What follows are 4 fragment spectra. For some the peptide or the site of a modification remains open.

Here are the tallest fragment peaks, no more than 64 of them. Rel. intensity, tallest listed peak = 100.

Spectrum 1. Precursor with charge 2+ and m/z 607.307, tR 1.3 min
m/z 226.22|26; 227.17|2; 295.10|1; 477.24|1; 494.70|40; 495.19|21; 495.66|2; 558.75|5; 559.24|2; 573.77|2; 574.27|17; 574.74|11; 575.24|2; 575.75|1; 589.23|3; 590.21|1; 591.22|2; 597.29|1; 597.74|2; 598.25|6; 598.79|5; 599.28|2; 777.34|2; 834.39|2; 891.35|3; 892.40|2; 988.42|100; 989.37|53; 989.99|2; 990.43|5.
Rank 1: PKPGGWNTGGSR
Match confidence: 99%
Molecular formula: C52H80N18O16
Monoisotopic mass: 1212.6000 Da
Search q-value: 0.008
Residues whose order the peaks leave open: G4-W6, T8-R12
Explained peaks: [(988.42, "y10"), (989.37, "y10 13C"), (494.70, "y10++"), (226.22, "b2"), (574.27, "y6-NH3"), (598.25, "parent-H2O++"), (558.75, "y11++"), (891.35, "y9"), (591.22, "y6"), (892.40, "y9 13C"), (477.24, "y5")]

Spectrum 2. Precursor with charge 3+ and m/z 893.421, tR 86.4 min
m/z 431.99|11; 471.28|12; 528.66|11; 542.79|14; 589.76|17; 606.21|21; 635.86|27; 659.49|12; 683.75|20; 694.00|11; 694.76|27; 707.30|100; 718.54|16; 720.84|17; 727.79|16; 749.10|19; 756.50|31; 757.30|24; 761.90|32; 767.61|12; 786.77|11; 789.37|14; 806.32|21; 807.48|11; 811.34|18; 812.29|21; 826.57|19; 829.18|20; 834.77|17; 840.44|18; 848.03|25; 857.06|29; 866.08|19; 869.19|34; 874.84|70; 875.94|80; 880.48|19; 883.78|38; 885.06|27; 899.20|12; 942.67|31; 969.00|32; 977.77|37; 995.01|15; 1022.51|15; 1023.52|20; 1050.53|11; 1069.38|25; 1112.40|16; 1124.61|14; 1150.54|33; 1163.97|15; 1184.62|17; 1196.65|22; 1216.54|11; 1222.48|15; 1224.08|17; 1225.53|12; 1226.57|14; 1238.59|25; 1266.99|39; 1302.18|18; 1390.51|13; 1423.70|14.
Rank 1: VQWKVDN(deam)ALQSGNSQESVTEQDSK
Match confidence: 45%
Lower-ranked matches: VQ(deam)WKVDNALQSGNSQESVTEQDSK (confidence 25%); VQWKVDNALQSGNSQESVTEQDSK selected as M+1 (confidence 5%)
Explained peaks for the first candidate: [(707.30, "y6"), (1266.99, "b23++"), (869.19, "y16++"), (1150.54, "y10"), (756.50, "b6"), (942.67, "b8"), (635.86, "b11++"), (1069.38, "y20++"), (606.21, "y5"), (806.32, "y7"), (829.18, "b15++"), (1022.51, "y9"), (1423.70, "b13-H2O"), (789.37, "y7-NH3"), (1226.57, "y22++"), (807.48, "y7 13C")]

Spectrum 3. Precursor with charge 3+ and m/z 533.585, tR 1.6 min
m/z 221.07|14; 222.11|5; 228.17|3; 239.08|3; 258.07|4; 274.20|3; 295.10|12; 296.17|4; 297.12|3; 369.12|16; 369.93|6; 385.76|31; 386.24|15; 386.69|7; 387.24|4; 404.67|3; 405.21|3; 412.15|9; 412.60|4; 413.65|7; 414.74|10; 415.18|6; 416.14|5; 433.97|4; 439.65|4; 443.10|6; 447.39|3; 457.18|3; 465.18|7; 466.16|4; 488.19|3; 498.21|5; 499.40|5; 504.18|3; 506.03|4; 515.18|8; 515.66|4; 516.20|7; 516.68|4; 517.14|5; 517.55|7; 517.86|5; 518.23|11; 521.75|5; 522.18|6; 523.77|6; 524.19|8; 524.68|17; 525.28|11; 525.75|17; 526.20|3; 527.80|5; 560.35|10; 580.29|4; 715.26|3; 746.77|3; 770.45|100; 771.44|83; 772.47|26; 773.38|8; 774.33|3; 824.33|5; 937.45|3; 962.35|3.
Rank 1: no reliable match

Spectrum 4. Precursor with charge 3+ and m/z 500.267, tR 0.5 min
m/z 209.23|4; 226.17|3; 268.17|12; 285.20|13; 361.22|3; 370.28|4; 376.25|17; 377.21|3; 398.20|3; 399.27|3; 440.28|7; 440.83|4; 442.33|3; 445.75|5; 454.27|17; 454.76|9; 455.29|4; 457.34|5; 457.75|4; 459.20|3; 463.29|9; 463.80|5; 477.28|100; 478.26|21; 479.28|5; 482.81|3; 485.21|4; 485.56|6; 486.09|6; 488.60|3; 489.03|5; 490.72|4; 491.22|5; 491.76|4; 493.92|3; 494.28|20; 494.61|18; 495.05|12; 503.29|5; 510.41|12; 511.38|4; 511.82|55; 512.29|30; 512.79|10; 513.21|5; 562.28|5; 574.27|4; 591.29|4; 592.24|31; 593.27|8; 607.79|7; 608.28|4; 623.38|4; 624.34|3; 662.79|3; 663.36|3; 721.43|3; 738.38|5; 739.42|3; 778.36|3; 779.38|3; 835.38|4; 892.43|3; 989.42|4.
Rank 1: KRPKPGGWN(deam)TGGSR
Match confidence: 99%
Molecular formula: C64H103N23O19
Monoisotopic mass: 1497.7801 Da
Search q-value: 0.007
Residues whose order the peaks leave open: K1-R2, P3-K4, G11-R14
Explained peaks: [(477.28, "y5"), (511.82, "b9++"), (592.24, "y6"), (478.26, "y5 13C"), (494.28, "parent-H2O+++"), (454.27, "b8++"), (376.25, "y4"), (285.20, "b2"), (510.41, "b4"), (268.17, "b2-NH3"), (593.27, "y6 13C"), (511.38, "b4 13C"), (989.42, "y10"), (574.27, "y6-H2O"), (835.38, "y8"), (892.43, "y9"), (361.22, "b7++"), (377.21, "y4 13C"), (778.36, "y7"), (721.43, "b7")]

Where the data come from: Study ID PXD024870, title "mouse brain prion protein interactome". Source species: Mus musculus. Proteolytic enzyme: trypsin. Precursors were fragmented using CID; instrument: Orbitrap Fusion ETD. Expect fragment mass errors of up to 0.5 m/z.